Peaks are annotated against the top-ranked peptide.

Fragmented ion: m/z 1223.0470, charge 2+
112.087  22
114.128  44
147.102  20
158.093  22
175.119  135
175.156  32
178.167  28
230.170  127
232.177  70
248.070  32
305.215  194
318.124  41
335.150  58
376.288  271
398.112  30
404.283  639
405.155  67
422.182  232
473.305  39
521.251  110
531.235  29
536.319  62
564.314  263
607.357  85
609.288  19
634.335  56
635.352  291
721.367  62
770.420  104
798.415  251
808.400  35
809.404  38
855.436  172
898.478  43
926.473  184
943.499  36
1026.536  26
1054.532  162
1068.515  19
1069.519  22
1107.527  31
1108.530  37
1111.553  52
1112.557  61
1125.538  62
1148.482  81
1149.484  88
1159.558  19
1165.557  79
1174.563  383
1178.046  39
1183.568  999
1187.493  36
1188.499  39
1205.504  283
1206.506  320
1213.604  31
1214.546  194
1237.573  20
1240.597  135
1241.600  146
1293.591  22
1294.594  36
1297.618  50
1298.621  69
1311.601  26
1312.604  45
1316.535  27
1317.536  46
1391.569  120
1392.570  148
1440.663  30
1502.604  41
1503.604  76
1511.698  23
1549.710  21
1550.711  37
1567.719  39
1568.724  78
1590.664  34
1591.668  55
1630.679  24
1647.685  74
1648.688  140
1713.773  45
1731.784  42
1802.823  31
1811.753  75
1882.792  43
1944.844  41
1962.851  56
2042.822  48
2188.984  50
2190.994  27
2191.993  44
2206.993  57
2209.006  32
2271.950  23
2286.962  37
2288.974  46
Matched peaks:
mz,ion
175.119,y_1 +R
335.150,y_2 +C[Carbamidomethyl]
422.182,y_3 +S
521.251,y_4 +V
634.335,y_5 +L
721.367,y_6 +S
808.400,y_7 +S
1148.482,y_9 +PY[Phospho]
1205.504,y_10 +G
1391.569,y_12 +GE
1590.664,y_14 +AQ
1647.685,y_15 +G
404.283,b_1 +[TMTpro]-V
564.314,b_2 +C[Carbamidomethyl]
635.352,b_3 +A
798.415,b_4 +Y
855.436,b_5 +G
926.473,b_6 +A
1054.532,b_7 +Q
1111.553,b_8 +G
1240.597,b_9 +E
1297.618,b_10 +G
1811.753,b_14
158.093,y_1-17
318.124,y_2-17
405.155,y_3-17
1187.493,y_10-18
1316.535,y_11-18
1502.604,y_13-17
376.288,a_1
536.319,a_2
607.357,a_3
770.420,a_4
898.478,a_6
1026.536,a_7
1214.546,parent-17^2+
248.070,internal-SC[Carbamidomethyl]
398.112,internal-GPY[Phospho]
112.087,Imm-R-17
305.215,cleaved tag
1112.557,b_8 13C
1149.484,y_9 13C
1188.499,y_10-18 13C
1206.506,y_10 13C
1241.600,b_9 13C
1298.621,b_10 13C
1392.570,y_12 13C
1591.668,y_14 13C
1648.688,y_15 13C
ID: [TMTpro]-VC[Carbamidomethyl]AYGAQGEGPY[Phospho]SSLVSC[Carbamidomethyl]R (prob. 95%)
Mods: a TMTpro tag on the N-terminus, carbamidomethylation on C2, phosphorylation on Y12 and carbamidomethylation on C18 | Formula: C94[13C]7H159N26[15N]2O36PS2 | Mass error: -1.3 ppm | Matched intensity: 64% | Backbone bonds with an ion: 17 of 18 | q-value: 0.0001 | Observed mass: 2444.079 Da

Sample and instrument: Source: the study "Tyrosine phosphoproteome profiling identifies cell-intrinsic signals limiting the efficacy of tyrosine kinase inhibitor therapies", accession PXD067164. The sample under study is from Homo sapiens. The sample: material: cultured cancer cells; medium: RPMI-1640 with 10% FBS; extract: phosphotyrosine peptide immunoprecipitation then Fe-NTA enrichment. The digestion used trypsin. These are HCD spectra acquired on Orbitrap Exploris 480.